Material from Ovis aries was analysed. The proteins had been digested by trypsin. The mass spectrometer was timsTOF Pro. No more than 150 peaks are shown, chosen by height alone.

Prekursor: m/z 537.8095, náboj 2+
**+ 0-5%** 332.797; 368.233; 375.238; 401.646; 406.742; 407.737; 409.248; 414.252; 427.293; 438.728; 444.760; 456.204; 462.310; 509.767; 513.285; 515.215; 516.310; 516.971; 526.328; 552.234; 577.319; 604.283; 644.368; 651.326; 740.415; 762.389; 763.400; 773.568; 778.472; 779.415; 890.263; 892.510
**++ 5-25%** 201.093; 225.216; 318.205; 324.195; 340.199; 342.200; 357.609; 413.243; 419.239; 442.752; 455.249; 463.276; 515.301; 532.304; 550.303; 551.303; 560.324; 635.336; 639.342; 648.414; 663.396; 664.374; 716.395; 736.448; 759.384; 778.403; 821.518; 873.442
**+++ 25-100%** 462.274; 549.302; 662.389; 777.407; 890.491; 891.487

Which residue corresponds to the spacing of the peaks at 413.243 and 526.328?
The difference is 113.085, which corresponds to leucine or isoleucine (L/I), residue mass 113.084.

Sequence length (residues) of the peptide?
Number of residues: 10.

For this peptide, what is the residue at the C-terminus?
It is arginine (R).

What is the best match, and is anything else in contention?
1. ALLDISSSLR - 99%

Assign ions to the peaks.
y(5) = 549.302 | y(6) = 662.389 | y(8) = 890.491 | y(7) = 777.407 | y(8) isotope = 891.487 | y(4) = 462.274 | y(5) isotope = 550.303 | b(4) = 413.243 | y(6) isotope = 663.396 | y(4) isotope = 463.276 | b(5) = 526.328 | y(3) = 375.238